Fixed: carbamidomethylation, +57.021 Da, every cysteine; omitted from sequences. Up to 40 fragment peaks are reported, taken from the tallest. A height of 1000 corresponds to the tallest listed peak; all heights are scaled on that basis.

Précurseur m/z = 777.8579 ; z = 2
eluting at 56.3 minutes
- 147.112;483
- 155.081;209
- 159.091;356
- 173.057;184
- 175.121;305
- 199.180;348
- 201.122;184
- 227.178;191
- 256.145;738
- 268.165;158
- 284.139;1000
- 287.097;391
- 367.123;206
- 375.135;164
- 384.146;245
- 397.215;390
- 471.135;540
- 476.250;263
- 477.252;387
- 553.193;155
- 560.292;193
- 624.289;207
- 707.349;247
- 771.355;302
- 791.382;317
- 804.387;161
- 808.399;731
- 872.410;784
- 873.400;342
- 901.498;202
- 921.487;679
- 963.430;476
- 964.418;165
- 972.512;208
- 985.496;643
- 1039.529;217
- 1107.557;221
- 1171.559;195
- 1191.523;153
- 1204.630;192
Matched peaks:
y1	147.112
Imm-W	159.091
b2	173.057
b3	287.097
b4-NH3	367.123
b4	384.146
y4	477.252
y5-CH4SO	560.292
y5	624.289
y6	771.355
y7	872.410
y8-CH4SO	921.487
y8	985.496
y9	1171.559
y10-CH4SO	1204.630
Candidates, best first: {"DGNPWLTFM[Oxidation]GCLK": 0.99}
PTMs: oxidation on M9 | Chemical formula: C69H103N17O20S2 | Theoretical neutral mass: 1553.7007 Da | Precursor error: +0.4 ppm | Explained intensity: 40%

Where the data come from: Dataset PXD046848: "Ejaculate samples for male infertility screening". Sample from Homo sapiens. The sample: material: seminal plasma; clinical group: healthy normozoospermic fertile. Proteins were subjected to digestion with trypsin. The spectra were recorded on Q Exactive HF.